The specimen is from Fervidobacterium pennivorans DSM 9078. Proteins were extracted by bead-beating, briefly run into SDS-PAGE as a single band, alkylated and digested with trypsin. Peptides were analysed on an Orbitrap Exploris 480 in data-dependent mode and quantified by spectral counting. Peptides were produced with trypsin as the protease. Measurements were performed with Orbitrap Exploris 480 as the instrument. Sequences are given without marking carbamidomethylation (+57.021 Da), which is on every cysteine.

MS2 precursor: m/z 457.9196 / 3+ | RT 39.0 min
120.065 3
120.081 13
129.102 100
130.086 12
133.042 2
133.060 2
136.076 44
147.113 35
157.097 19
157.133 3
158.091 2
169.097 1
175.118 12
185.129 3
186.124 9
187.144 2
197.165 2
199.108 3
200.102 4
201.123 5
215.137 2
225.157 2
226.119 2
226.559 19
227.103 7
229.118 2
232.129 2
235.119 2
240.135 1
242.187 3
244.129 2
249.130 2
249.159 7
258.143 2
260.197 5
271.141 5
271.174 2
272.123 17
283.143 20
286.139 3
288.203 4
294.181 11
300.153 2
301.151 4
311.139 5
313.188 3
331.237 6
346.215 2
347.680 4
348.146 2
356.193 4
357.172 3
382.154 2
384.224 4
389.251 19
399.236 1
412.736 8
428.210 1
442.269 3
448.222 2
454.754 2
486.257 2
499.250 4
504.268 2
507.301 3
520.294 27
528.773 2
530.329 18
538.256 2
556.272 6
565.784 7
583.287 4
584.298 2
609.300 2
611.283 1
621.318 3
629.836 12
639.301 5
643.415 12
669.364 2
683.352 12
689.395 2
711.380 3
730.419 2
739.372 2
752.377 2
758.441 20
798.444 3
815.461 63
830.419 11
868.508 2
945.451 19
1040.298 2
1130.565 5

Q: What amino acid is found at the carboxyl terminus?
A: R (arginine).

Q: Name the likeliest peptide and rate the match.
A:
- LKGKDFYMTLR, 99%

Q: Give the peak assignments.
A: imm. F 120.08 | imm. Y 136.08 | y1-NH3 158.09 | y1 175.12 | y3-H2O²⁺ 186.12 | b2-NH3 225.16 | b2 242.19 | y2-NH3 271.17 | y2 288.20 | int. GKD 301.15 | y3 389.25 | int. GKDF 448.22 | y4 520.29 | y8-NH3²⁺ 528.77 | y9²⁺ 565.78 | y10-NH3²⁺ 621.32 | y10²⁺ 629.84 | y5 683.35 | b6 689.40 | y6 830.42 | y7 945.45 | y9 1130.57
Looks chimeric with: VGDLAQAIK (2+, m/z 457.77): y1 147.11 | b2 157.10 | y2 260.20 | b3 272.12 | y3 331.24 | y5 530.33 | y6 643.42 | y7 758.44 | y8 815.46